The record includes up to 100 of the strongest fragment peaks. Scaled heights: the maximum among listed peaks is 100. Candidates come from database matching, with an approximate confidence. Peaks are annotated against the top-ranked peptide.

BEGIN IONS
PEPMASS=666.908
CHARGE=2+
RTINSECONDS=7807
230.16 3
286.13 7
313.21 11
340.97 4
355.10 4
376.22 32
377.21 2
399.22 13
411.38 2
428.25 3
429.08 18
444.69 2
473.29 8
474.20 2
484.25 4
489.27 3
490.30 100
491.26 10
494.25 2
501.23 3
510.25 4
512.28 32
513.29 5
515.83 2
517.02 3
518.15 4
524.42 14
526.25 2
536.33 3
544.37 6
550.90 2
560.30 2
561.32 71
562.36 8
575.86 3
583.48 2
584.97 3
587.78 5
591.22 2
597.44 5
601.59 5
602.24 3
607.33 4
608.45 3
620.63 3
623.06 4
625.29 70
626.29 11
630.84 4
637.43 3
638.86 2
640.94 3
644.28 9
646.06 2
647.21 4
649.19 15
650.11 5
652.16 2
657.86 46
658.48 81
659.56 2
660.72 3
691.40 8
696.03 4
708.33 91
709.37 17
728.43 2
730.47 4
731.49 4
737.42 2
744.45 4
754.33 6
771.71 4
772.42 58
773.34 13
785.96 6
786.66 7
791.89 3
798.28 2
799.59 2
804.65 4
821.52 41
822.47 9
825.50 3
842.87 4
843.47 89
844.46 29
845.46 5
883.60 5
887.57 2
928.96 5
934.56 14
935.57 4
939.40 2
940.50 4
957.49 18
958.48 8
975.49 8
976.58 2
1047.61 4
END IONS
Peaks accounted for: 376.22 [y1] | 490.30 [y2] | 561.32 [y3] | 708.33 [y4] | 821.52 [y5] | 934.56 [y6] | 1047.61 [y7] | 524.42 [y7^2] | 286.13 [b3] | 399.22 [b4] | 512.28 [b5] | 625.29 [b6] | 772.42 [b7] | 843.47 [b8] | 957.49 [b9] | 473.29 [y2-NH3] | 691.40 [y4-NH3] | 494.25 [b5-H2O] | 607.33 [b6-H2O] | 754.33 [b7-H2O] | 825.50 [b8-H2O] | 940.50 [b9-NH3] | 744.45 [a7] | 657.86 [precursor-H2O^2] | 377.21 [y1 M+1] | 474.20 [y2-NH3 M+1] | 491.26 [y2 M+1] | 513.29 [b5 M+1] | 562.36 [y3 M+1] | 626.29 [b6 M+1] | 709.37 [y4 M+1] | 773.34 [b7 M+1] | 822.47 [y5 M+1] | 844.46 [b8 M+1] | 935.57 [y6 M+1] | 958.48 [b9 M+1]
Candidate: DAVLLLFANK[TMT6plex]
ID confidence: 99%
Other contenders: none found
PTMs: a TMT 6/10/11-plex tag on K10
Formula: C60[13C]4H106N13[15N]O16
Theoretical neutral mass: 1331.8016 Da
Share of listed intensity explained: 72%
Source protein: ADP-ribosylation factor 4 (ARF4, P18085)
Position in protein: 118-127
Protein's organism: Homo sapiens
Residues the ladder does not order: D1-V3

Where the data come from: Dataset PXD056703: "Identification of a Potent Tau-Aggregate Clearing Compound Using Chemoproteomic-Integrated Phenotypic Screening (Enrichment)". Sample origin: Homo sapiens. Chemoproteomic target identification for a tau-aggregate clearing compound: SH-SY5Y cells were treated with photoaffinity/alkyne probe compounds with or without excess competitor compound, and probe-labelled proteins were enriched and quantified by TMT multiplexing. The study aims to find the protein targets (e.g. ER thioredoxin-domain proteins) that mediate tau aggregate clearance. Experimental condition: strain: SH-SY5Y; material: cell lysate; extract: streptavidin enrichment of probe-labelled proteins. Proteins were digested with trypsin. Instrument and fragmentation method: Orbitrap Fusion Lumos, CID. Expect fragment mass errors of up to 0.5 m/z.